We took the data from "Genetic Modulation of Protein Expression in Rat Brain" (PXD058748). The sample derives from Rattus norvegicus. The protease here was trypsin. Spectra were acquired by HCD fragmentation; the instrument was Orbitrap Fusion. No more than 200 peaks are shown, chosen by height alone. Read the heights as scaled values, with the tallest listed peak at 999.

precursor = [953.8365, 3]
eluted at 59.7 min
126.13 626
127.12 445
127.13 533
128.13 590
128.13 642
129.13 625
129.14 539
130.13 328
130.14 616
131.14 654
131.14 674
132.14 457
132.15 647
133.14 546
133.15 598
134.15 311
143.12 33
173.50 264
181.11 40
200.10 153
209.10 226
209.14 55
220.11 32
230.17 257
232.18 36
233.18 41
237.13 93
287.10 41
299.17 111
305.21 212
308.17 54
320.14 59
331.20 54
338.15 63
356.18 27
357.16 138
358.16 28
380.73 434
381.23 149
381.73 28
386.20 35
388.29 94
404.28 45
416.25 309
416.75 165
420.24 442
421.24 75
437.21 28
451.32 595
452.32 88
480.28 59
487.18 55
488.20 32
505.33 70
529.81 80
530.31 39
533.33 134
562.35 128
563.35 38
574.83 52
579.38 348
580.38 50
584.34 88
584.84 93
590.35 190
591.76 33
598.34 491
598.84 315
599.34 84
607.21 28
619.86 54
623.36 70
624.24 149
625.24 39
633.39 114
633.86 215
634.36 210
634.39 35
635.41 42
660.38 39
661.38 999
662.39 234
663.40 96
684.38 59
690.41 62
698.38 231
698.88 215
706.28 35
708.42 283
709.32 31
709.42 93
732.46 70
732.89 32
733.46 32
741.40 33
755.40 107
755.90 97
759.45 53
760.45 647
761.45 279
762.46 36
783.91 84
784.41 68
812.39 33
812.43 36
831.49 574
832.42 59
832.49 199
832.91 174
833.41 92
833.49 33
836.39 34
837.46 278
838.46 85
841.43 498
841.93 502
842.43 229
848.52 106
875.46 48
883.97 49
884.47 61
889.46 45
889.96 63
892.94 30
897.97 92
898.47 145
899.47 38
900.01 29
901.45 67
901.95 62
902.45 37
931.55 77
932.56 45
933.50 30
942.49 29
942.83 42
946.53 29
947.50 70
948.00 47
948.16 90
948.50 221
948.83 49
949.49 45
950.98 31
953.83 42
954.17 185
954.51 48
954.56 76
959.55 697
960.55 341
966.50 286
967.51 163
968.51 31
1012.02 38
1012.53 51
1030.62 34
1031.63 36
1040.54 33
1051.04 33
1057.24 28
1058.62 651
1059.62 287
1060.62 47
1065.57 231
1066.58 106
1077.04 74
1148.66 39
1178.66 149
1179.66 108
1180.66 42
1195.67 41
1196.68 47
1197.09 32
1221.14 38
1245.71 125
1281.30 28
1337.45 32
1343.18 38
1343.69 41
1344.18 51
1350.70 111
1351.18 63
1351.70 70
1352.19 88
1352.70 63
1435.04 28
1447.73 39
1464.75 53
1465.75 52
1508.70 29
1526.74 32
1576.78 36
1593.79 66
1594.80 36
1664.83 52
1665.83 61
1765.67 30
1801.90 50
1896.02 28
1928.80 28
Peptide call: [TMTpro]-DLGAVAQVHAENGDIVEEEQK[TMTpro], probability 0.99
PTMs: a TMTpro tag on the N-terminus and a TMTpro tag on K21 | Matched intensity: 82% | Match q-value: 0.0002 | Protein match: Dihydropyrimidinase-related protein 4 (Dpysl4, Q62951) | Measured neutral mass: 2858.488 Da | Residues whose order the peaks leave open: none
Peaks accounted for: 661.38 (b4), 959.55 (b7), 131.14 (tag reporter), 131.14 (tag reporter), 1058.62 (b8), 760.45 (b5), 132.15 (tag reporter), 128.13 (tag reporter), 126.13 (tag reporter), 129.13 (tag reporter), 130.14 (tag reporter), 133.15 (tag reporter), 451.32 (y1), 128.13 (tag reporter), 831.49 (b6), 133.14 (tag reporter), 129.14 (tag reporter), 127.13 (tag reporter), 841.93 (b14 2+ 13C), 841.43 (b14 2+), 598.34 (b9 2+), 132.14 (tag reporter), 127.12 (tag reporter), 420.24 (b1), 579.38 (y2), 960.55 (b7 13C), 130.13 (tag reporter), 598.84 (b9 2+ 13C), 134.15 (tag reporter), 1059.62 (b8 13C), 966.50 (y5), 708.42 (y3), 761.45 (b5 13C), 837.46 (y4), 662.39 (b4 13C), 1065.57 (y6), 698.38 (b11 2+), 842.43 (b14 2+ 13C2), 209.10 (internal HA), 948.50 (y5-H2O), 698.88 (b11 2+ 13C), 633.86 (b10 2+), 305.21 (tag ion), 634.36 (b10 2+ 13C), 832.49 (b6 13C), 590.35 (b3), 832.91 (y12 2+), 967.51 (y5 13C), 200.10 (internal AQ), 1178.66 (y7), 898.47 (b15 2+ 13C), 533.33 (b2), 562.35 (a3), 633.39 (a4), 1350.70 (y9), 299.17 (internal VAQ), 1179.66 (y7 13C), 755.40 (b12 2+), 1066.58 (y6 13C), 755.90 (b12 2+ 13C), 237.13 (internal VH), 709.42 (y3 13C), 833.41 (y12 2+ 13C), 897.97 (b15 2+), 948.16 (precursor-NH3 3+), 452.32 (y1 13C), 838.46 (y4 13C), 783.91 (b13 2+), 599.34 (b9 2+ 13C2), 931.55 (a7), 421.24 (b1 13C), 732.46 (a5), 505.33 (a2), 947.50 (b16 2+), 1351.70 (y9 13C), 784.41 (b13 2+ 13C), 901.45 (y13 2+), 1593.79 (y11), 889.96 (b15-NH3 2+ 13C), 1352.70 (y9 13C2), 338.15 (internal HAE), 901.95 (y13 2+ 13C), 690.41 (y3-H2O), 1665.83 (y12 13C), 832.42 (b14-H2O 2+), 320.14 (internal HAE-H2O), 209.14 (internal VH-CO), 308.17 (internal VHA), 1464.75 (y10), 1465.75 (y10 13C), 1664.83 (y12), 1012.53 (b17 2+ 13C), 1801.90 (y13), 580.38 (y2 13C), 1060.62 (b8 13C2), 948.00 (b16 2+ 13C), 1196.68 (b9 13C), 932.56 (a7 13C), 889.46 (b15-NH3 2+), 1180.66 (y7 13C2), 953.83 (precursor 3+), 1195.67 (b9), 287.10 (internal NGD), 181.11 (internal HA-CO), 1447.73 (y10-NH3), 563.35 (a3 13C), 1012.02 (b17 2+), 902.45 (y13 2+ 13C2), 762.46 (b5 13C2), 1594.80 (y11 13C), 1031.63 (a8 13C), 634.39 (a4 13C), 1030.62 (a8), 833.49 (b6 13C2), 733.46 (a5 13C), 950.98 (y14 2+), 968.51 (y5 13C2), 892.94 (y13-NH3 2+), 358.16 (internal VEE), 437.21 (internal VHAE)